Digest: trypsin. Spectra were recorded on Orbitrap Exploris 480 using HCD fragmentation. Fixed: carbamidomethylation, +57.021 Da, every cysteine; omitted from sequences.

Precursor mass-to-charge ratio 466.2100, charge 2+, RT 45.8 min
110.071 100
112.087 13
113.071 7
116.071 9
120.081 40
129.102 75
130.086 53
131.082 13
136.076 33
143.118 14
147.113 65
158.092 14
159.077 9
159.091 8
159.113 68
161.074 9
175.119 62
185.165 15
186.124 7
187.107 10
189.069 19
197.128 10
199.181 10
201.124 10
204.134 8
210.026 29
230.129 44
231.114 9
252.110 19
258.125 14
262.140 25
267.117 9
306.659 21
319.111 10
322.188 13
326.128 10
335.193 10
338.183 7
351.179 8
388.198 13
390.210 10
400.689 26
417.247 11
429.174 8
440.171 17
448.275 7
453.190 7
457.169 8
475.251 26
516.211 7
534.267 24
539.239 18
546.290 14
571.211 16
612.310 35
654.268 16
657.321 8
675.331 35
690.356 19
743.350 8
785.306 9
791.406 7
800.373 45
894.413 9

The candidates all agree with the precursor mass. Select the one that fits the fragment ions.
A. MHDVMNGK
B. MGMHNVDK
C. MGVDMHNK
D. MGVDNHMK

Choose B, MGMHNVDK. Matched b and y ions by option: 5 for A, 12 for B, 6 for C and 7 for D.

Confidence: high
Fragment ions:
- Imm-H, 110.071
- y1-H2O, 129.102
- y1-NH3, 130.086
- y1, 147.113
- a2, 161.074
- b2, 189.069
- y2, 262.140
- y5 2+, 306.659
- int(GMH), 326.128
- int(HNV), 351.179
- y7 2+, 400.689
- a4, 429.174
- int(GMHN), 440.171
- b4, 457.169
- y4, 475.251
- b5, 571.211
- y5, 612.310
- y6, 743.350
- b7, 785.306
- y7, 800.373